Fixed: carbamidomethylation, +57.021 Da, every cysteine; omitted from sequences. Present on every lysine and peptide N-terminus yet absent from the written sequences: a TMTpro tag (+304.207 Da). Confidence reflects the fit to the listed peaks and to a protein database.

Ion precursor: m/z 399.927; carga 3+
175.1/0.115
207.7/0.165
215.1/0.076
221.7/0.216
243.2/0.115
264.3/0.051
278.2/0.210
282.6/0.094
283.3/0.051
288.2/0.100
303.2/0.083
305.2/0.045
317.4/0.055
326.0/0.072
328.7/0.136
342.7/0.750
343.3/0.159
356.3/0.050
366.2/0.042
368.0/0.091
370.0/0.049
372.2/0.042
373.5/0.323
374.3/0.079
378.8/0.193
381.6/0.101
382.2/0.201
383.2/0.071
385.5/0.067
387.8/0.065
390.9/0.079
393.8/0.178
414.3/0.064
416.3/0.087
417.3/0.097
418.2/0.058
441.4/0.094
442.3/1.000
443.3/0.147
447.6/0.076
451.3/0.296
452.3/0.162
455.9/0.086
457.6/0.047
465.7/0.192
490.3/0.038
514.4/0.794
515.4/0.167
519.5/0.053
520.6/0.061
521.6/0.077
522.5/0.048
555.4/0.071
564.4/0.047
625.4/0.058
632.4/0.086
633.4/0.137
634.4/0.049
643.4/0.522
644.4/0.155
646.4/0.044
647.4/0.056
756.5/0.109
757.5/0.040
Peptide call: HLELLLR - 95%
Modifications: only the fixed ones | Formula: C49[13C]7H97N13[15N]2O13 | Intensity explained: 52% | Bond coverage: 5 of 6
Fragment annotation: 175.1: y1 +R; 288.2: y2 +L; 514.4: y4 +LL; 643.4: y5 +E; 756.5: y6 +L; 378.8: y6^2; 442.3: b1 +H; 221.7: b1^2; 555.4: b2 +L; 278.2: b2^2; 342.7: b3^2 +E; 455.9: b5^2 +LL; 625.4: y5-H2O; 414.3: a1; 443.3: b1 13C; 515.4: y4 13C; 644.4: y5 13C; 757.5: y6 13C

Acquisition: The sample under study is from Homo sapiens. The sample: material: retina (macular punch inferior to fovea); mixed in multiplex: post-mortem interval 12 h and 18 h, 7 donors; fraction: high pH fraction 30% acetonitrile. The digesting enzyme was trypsin. Spectra were acquired by CID fragmentation; the instrument was Orbitrap Eclipse. Fragment masses are of low resolution, good to about 0.5 m/z.